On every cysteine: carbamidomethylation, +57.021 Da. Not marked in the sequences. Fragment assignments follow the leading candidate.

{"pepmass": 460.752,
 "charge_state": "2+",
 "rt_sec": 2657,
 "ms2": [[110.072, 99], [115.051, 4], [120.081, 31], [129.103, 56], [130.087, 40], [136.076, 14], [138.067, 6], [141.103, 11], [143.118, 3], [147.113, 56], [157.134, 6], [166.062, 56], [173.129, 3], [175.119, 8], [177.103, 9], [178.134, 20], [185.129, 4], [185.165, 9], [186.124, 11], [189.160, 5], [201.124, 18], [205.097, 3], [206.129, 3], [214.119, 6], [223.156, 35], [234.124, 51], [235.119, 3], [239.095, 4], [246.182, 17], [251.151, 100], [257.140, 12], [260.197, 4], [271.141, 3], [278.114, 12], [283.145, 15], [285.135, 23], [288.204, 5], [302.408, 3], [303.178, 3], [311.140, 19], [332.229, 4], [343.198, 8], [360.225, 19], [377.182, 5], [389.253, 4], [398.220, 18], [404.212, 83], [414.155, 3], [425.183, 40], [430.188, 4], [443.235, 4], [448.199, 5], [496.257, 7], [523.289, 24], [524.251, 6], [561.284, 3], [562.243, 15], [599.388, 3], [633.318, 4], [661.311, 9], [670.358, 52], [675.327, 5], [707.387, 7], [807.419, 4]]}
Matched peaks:
  147.113 y1
  246.182 y2
  360.225 y3
  523.289 y4
  670.358 y5
  807.419 y6
  404.212 y6++
  251.151 b2
  398.220 b3
  561.284 b4
  675.327 b5
  129.103 y1-H2O
  130.087 y1-NH3
  343.198 y3-NH3
  223.156 a2
  186.124 internal-NV-CO
  214.119 internal-NV
  257.140 internal-HF-CO
  278.114 internal-YN
  283.145 internal-FY-CO
  285.135 internal-HF
  311.140 internal-FY
  377.182 internal-YNV
  425.183 internal-FYN
  448.199 internal-HFY
  524.251 internal-FYNV
  562.243 internal-HFYN
  110.072 imm. H
  120.081 imm. F
  136.076 imm. Y
Matches:
* LHFYNVK: confident, 99%
PTMs: none
Share of listed intensity explained: 74%
Backbone bonds with an ion: 6 of 6
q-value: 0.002
From protein: Protein transport protein Sec24C (SEC24C, P53992)
Position in protein: 556-562
Protein's organism: Homo sapiens
Cleavage: one end was not made by the enzyme
Residues whose order the peaks leave open: none

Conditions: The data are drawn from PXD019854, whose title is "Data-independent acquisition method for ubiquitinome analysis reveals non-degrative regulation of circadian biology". Source species: Homo sapiens. Conditions of this sample: strain: U2OS; material: cells; treatment: MG132 (proteasome inhibitor); dose: 10 µM; time: 4 h; medium: DMEM with 10% fetal bovine serum; extract: diGly (K-ε-GG) antibody enrichment; fraction: pool P2. Digestion: trypsin. The instrument in this experiment was Q Exactive; ions were fragmented by HCD.